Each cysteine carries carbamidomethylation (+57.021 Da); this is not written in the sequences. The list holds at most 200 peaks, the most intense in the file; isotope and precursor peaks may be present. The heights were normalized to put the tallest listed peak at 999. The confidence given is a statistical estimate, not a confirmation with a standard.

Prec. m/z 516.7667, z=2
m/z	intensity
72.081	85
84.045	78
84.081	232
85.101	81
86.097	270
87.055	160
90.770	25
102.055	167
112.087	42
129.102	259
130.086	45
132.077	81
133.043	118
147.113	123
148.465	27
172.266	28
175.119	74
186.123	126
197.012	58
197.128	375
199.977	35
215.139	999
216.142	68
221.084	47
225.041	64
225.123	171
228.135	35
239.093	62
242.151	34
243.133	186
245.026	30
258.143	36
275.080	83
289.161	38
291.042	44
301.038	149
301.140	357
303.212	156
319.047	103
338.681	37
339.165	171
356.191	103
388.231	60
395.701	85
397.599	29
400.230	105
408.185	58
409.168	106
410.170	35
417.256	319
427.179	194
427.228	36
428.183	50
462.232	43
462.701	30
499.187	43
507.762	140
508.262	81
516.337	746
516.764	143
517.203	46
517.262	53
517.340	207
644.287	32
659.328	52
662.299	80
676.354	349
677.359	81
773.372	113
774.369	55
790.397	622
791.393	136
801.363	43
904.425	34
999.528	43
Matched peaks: y1 147.113, y2 303.212, y3 417.256, y5 676.354, y5^2 338.681, y6 790.397, y6^2 395.701, b2 243.133, y1-18 129.102, y1-17 130.086, y3-17 400.230, y5-17 659.328, y6-17 773.372, b2-18 225.123, b3-18 339.165, a1 102.055, a2 215.139, precursor-18^2 507.762, precursor^2 516.764, int. LN 228.135, int. NC 275.080, immonium V 72.081, immonium E-18 84.045, immonium K-17 84.081, immonium L/I 86.097, immonium N 87.055, immonium R-17 112.087, immonium C(cam) 133.043, a2+i 216.142, precursor-18^2+i 508.262, precursor^2+i 517.262, y5+i 677.359, y6-17+i 774.369, y6+i 791.393
Call: ELNCVNRK
Match confidence: near certain, 99%
Mods: only the fixed ones | Elemental formula: C41H73N15O14S | Monoisotopic mass: 1031.5182 Da | Bonds covered: 5 of 7 | Protein match: Small ribosomal subunit protein uS3c (rps3, P56798) | Protein positions: 102-109 | Species: Arabidopsis thaliana | Neutral mass: 1031.519 Da | Residues the ladder does not order: E1-L2, C4-V5

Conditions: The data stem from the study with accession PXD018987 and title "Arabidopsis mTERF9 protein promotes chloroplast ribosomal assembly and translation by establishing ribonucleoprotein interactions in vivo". Sample: Arabidopsis thaliana. The peptides were measured on Q Exactive.